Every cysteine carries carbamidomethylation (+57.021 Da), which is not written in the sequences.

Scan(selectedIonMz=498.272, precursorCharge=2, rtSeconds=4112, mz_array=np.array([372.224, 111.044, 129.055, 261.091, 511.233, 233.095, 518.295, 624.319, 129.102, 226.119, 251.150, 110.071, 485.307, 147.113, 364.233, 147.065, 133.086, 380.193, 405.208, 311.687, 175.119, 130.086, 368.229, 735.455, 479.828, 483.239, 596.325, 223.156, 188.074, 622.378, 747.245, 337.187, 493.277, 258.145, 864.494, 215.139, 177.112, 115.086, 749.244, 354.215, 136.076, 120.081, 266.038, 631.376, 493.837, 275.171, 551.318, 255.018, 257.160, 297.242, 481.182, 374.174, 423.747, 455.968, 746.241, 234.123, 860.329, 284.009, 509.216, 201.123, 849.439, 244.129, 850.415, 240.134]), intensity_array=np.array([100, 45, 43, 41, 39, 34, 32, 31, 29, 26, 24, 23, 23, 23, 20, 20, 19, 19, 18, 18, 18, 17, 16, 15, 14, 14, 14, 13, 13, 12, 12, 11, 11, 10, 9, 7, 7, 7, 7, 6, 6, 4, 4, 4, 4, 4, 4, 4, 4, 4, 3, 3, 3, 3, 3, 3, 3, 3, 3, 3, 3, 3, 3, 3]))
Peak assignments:
147.113,y1 +K
275.171,y2 +Q
372.224,y3 +P
485.307,y4 +I
311.687,y5^2+ +H
735.455,y6 +L
368.229,y6^2+
864.494,y7 +E
261.091,b2 +ME
374.174,b3 +L
511.233,b4 +H
624.319,b5 +I
129.102,y1-H2O
130.086,y1-NH3
257.160,y2-H2O
258.145,y2-NH3
354.215,y3-H2O
423.747,y7-H2O^2+
233.095,a2
483.239,a4
596.325,a5
223.156,internal LH-CO
226.119,internal PQ
251.150,internal LH
364.233,internal LHI
380.193,internal ELH
493.277,internal ELHI
110.071,immonium H
Leading candidate: MELHIPQK
ID confidence: 99%
PTMs: none
Chemical formula: C44H74N12O12S
Share of listed intensity explained: 62%
Measured neutral mass: 994.529 Da
Order not fixed by the main ion series: none

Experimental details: The sample was prepared from Homo sapiens. Peptides were generated by digestion with trypsin. Precursor fragmentation: HCD.